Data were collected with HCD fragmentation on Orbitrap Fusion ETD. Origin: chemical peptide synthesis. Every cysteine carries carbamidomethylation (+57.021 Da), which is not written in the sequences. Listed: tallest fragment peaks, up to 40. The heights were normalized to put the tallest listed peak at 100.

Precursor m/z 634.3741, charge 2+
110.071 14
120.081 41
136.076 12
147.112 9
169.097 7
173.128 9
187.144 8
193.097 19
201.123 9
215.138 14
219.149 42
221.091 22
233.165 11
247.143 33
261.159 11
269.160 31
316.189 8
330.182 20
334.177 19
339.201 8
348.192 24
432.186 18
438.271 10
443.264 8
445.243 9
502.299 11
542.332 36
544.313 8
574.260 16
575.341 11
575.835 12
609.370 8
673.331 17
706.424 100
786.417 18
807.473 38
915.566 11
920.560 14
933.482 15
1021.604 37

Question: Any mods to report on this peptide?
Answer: Modifications to report: none.

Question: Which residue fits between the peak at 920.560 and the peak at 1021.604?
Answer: The gap equals 101.044 and corresponds to threonine (T), which has a residue mass of 101.048.

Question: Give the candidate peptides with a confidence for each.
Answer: VFTLTPGLAVHL
Probability correct: 0.99

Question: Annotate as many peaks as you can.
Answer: y2 at 269.160, y6 at 609.370, y7 at 706.424, y8 at 807.473, y9 at 920.560, y10 at 1021.604, b2 at 247.143, b3 at 348.192, y10-18^2+ at 502.299, y11-18^2+ at 575.835, b3-18 at 330.182, b4-18 at 443.264, b5-18 at 544.313, a2 at 219.149, int TL-28 at 187.144, int TL at 215.138, int TLT at 316.189, int PGLA at 339.201, int PGLAV at 438.271, imm(H) at 110.071, imm(F) at 120.081

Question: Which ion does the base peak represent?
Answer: That peak, m/z 706.424, is y7: the last 7 residues (PGLAVHL), charge 1+.